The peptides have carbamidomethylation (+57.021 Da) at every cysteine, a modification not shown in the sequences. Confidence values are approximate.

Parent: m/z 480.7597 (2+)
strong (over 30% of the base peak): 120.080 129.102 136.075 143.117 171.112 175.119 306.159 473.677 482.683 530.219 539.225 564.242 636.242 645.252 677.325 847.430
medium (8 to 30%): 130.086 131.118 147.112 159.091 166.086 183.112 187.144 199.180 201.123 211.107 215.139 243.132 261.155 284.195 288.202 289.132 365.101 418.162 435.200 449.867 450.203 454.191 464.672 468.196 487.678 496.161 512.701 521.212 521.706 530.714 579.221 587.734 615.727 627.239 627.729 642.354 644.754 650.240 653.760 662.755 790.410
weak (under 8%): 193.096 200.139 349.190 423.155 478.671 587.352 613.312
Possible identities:
1) LGLLEEMR (firm)
Modified residues: none
Calculated monoisotopic mass: 959.5110 Da
Error: -6.4 ppm
Share of listed intensity explained: 31%
Residues the ladder does not order: none
Fragment matches:
a(2) 143.117
b(2) 171.112
y(1) 175.119
b(3) 284.195
y(2)-NH3 289.132
y(2) 306.159
y(3) 435.200
y(4) 564.242
y(5) 677.325
y(6) 790.410
y(7) 847.430

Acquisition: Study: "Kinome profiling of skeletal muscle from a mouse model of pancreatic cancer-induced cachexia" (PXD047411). Biological source: Mus musculus. Sample details: strain: C57BL/6J; material: quadriceps muscle; extract: multiplexed kinase inhibitor bead enrichment. Proteins were proteolysed with trypsin. The mass spectrometer used was Q Exactive HF, with HCD as the fragmentation method.